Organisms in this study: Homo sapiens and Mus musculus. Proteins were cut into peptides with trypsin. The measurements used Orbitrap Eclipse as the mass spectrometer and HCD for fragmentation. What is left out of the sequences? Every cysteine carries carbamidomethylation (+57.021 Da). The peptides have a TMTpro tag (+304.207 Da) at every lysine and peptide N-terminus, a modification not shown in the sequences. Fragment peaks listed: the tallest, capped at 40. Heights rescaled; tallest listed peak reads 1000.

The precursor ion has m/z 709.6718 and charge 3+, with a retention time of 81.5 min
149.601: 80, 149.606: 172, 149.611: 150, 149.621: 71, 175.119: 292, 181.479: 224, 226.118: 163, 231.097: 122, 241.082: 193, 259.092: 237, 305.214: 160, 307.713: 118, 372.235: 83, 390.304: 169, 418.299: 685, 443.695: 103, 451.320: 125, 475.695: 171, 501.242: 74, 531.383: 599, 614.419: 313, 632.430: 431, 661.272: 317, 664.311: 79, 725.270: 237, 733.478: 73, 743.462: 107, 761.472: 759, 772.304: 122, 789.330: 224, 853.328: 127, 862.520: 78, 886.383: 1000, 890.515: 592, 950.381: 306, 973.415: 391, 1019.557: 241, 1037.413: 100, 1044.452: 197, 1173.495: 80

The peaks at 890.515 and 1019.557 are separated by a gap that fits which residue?
gap=129.042; residue=glutamate (E); residue mass=129.043

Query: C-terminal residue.
The residue is arginine (R).

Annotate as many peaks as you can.
886.383  y7-CH4SO+
761.472  b4+
418.299  b1+
531.383  b2+
890.515  b5+
632.430  b3+
973.415  y8-CH4SO+
661.272  y5-CH4SO+
614.419  b3-H2O+
950.381  y7+
175.119  y1+
1019.557  b6+
259.092  int EE
725.270  y5+
789.330  y6-CH4SO+
1044.452  y9-CH4SO+
241.082  int EE-H2O
475.695  y7++
390.304  a1+
226.118  int PQ
305.214  tag ion
853.328  y6+
231.097  int TE
743.462  b4-H2O+
443.695  y7-CH4SO++
1037.413  y8+
1173.495  y10-CH4SO+
862.520  a5+
501.242  y4-CH4SO+
733.478  a4+

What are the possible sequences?
ILTEEEASPQCQM[+15.9949]DR
ID confidence: 99%

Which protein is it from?
NCK-interacting protein with SH3 domain (Nckipsd, Q9ESJ4, Mus musculus), residues 682 to 696.

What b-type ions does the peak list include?
b1, b2, b3, b4, b5 and b6.

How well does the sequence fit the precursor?
We calculate m/z 709.6721, so the error is -0.4 ppm.

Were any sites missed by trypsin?
Missed sites: 0.